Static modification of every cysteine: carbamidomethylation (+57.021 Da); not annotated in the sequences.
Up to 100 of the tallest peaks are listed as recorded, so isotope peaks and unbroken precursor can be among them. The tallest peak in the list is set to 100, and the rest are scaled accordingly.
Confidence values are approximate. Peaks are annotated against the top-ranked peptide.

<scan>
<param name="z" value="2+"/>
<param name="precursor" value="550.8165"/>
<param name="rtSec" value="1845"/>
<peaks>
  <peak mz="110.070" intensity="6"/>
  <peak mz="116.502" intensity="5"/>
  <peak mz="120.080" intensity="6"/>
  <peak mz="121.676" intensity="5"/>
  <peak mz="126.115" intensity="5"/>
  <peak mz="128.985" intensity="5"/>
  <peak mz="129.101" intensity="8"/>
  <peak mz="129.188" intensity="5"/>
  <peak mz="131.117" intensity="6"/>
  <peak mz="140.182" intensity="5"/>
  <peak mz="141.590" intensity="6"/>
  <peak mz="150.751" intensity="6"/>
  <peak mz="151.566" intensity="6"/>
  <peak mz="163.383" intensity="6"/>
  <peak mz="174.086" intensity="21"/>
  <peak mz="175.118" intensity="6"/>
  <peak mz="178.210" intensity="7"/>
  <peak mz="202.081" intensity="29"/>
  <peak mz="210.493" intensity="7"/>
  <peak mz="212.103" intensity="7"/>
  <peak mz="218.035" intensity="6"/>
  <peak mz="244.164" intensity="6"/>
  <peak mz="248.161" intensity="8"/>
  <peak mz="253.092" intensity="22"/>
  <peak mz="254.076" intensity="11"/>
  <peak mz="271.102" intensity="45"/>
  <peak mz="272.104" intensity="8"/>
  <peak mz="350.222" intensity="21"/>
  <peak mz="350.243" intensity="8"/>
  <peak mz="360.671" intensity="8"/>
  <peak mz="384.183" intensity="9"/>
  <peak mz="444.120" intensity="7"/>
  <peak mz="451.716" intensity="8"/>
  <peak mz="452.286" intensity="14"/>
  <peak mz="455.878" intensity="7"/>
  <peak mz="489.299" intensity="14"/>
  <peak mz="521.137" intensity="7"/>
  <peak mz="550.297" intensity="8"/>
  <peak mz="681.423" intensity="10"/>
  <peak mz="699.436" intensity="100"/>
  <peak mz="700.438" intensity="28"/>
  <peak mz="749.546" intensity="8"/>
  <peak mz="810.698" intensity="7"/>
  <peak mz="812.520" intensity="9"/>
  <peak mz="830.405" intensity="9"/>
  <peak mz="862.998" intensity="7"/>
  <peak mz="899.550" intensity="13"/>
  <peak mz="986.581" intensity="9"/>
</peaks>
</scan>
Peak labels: y2 +TK at 248.161, y4 +LQ at 489.299, y6 +PI at 699.436, y6^2 at 350.222, y7 +I at 812.520, y8 +S at 899.550, y9 +S at 986.581, b2 +NS at 202.081, y1-H2O at 129.101, y6-H2O at 681.423, b3-H2O at 271.102, b4-H2O at 384.183, a2 at 174.086, internal PILQ at 452.286, b3-H2O iso1 at 272.104, y6 iso1 at 700.438
Peptide candidates:
* NSSIPILQTK (almost certain, 99%)
Modifications: none
Molecular formula: C48H85N13O16
Intensity explained: 60%
Cleavages seen: 6 of 9
From protein: Acyltransferase 3 (Fjoh_4804, A5FAG1)
Organism: Flavobacterium johnsoniae
Specificity: one end was not made by the enzyme
Residues whose order the peaks leave open: P5-I6, L7-Q8, T9-K10

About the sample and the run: The sample is from Flavobacterium johnsoniae UW101. The study characterises the O-glycoproteome of the gliding Bacteroidota bacterium Flavobacterium johnsoniae, identifying glycosylation sites and the major glycan structure. Cells were fractionated into membrane (cell envelope), soluble and culture fluid fractions. Each fraction was separated by SDS-PAGE into 12 bands and analysed. The sample: strain: UW101; material: soluble fraction; extract: SDS-PAGE gel bands, trypsin digest. The proteins had been digested by trypsin. The data come from Orbitrap Fusion Lumos.